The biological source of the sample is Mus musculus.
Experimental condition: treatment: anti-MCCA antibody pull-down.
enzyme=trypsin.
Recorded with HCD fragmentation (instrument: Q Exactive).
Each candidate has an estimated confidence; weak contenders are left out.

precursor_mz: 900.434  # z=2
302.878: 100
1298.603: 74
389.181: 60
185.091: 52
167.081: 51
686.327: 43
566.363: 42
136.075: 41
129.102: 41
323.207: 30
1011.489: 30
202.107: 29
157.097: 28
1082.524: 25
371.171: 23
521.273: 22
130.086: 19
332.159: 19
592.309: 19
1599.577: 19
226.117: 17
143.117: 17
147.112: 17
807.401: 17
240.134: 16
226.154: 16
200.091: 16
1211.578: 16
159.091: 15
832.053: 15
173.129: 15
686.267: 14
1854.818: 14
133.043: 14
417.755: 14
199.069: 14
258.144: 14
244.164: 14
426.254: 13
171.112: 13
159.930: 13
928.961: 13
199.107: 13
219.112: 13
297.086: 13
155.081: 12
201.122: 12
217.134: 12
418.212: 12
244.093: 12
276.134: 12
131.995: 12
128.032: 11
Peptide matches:
1) (+42.01)-AAFGLSEAGFNTAC(+57.02)LTK (confidence 80%)
Precursor neutral mass: 1798.853 Da
Assignments:
302.878: 100 = ?
1298.603: 74 = y12
389.181: 60 = b4
185.091: 52 = b2
167.081: 51 = b2-H2O
686.327: 43 = ?
566.363: 42 = ?
136.075: 41 = ?
129.102: 41 = y1-H2O
323.207: 30 = ?
1011.489: 30 = y9
202.107: 29 = ?
157.097: 28 = a2
1082.524: 25 = y10
371.171: 23 = b4-H2O
521.273: 22 = y4
130.086: 19 = y1-NH3
332.159: 19 = b3
592.309: 19 = y5
1599.577: 19 = ?
226.117: 17 = ?
143.117: 17 = ?
147.112: 17 = y1
807.401: 17 = y7
240.134: 16 = internal GLS-H2O
226.154: 16 = ?
200.091: 16 = ?
1211.578: 16 = y11
159.091: 15 = ?
832.053: 15 = ?
173.129: 15 = ?
686.267: 14 = ?
1854.818: 14 = ?
133.043: 14 = imm(C(cam))
417.755: 14 = ?
199.069: 14 = ?
258.144: 14 = internal GLS
244.164: 14 = ?
426.254: 13 = ?
171.112: 13 = ?
159.930: 13 = ?
928.961: 13 = ?
199.107: 13 = ?
219.112: 13 = ?
297.086: 13 = ?
155.081: 12 = ?
201.122: 12 = ?
217.134: 12 = ?
418.212: 12 = ?
244.093: 12 = ?
276.134: 12 = internal AFG
131.995: 12 = ?
128.032: 11 = ?